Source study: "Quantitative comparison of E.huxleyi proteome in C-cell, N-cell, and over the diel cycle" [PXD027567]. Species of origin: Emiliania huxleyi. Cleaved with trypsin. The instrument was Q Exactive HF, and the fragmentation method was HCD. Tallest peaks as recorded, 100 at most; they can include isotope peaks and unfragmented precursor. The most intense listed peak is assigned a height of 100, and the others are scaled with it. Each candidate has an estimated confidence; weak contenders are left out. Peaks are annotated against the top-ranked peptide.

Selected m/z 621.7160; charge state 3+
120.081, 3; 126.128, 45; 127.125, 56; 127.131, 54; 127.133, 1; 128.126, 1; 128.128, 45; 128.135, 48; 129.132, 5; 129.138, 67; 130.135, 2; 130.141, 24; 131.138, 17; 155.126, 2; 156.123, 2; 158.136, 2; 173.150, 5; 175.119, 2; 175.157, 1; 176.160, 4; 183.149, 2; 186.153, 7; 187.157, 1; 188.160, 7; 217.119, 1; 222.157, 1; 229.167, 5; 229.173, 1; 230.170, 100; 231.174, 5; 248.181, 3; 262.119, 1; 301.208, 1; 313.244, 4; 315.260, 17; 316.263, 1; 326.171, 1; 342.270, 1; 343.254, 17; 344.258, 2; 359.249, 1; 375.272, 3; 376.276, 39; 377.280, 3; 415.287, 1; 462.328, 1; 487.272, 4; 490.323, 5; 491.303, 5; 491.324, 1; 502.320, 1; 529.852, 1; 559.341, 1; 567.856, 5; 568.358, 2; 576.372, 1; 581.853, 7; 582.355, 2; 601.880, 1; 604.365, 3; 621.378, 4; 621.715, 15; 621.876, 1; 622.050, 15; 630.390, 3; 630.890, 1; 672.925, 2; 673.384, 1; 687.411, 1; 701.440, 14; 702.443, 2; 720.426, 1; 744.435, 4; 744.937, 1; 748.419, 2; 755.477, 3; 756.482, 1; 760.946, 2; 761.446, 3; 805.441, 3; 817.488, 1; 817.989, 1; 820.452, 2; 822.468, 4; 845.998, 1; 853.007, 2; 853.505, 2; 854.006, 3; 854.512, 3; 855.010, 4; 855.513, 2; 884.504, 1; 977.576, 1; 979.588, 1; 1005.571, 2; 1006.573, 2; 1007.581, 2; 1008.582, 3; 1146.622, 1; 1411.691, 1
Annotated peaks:
376.276: y1 +K[TMT6plex]
491.303: y2 +D
701.440: y4 +PI
529.852: y5^2+ +K[TMT6plex]
601.880: y7^2+ +SG
687.411: y9^2+ +NG
760.946: y10^2+ +F
343.254: b1 +[TMT6plex]-I
490.323: b2 +F
604.365: b3 +N
748.419: b5 +GS
805.441: b6 +G
581.853: b7^2+ +K[TMT6plex]
744.435: b10^2+ +PID
359.249: y1-NH3
315.260: a1
462.328: a2
576.372: a3
720.426: a5
621.715: p^3+
326.171: internal-PID
502.320: internal-SGK[TMT6plex]
559.341: internal-GSGK[TMT6plex]
120.081: imm. F
230.170: cleaved tag
126.128: reporter
127.125: reporter
127.131: reporter
127.133: reporter
128.126: reporter
128.128: reporter
128.135: reporter
129.132: reporter
129.138: reporter
130.135: reporter
130.141: reporter
131.138: reporter
231.174: cleaved tag iso1
316.263: a1 iso1
344.258: b1 iso1
377.280: y1 iso1
491.324: b2 iso1
582.355: b7^2+ iso1
622.050: p^3+ iso1
702.443: y4 iso1
744.937: b10^2+ iso1
761.446: y10^2+ iso1
Top hit: [TMT6plex]-IFNGSGK[TMT6plex]PIDK[TMT6plex], confident, 99%
Chemical formula: C77[13C]12H146N17[15N]3O22
Error: +1.5 ppm
Matched intensity: 85%
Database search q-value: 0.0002
Taxon: Emiliania huxleyi
Precursor neutral mass: 1862.126 Da
Residues the ladder does not order: P8-I9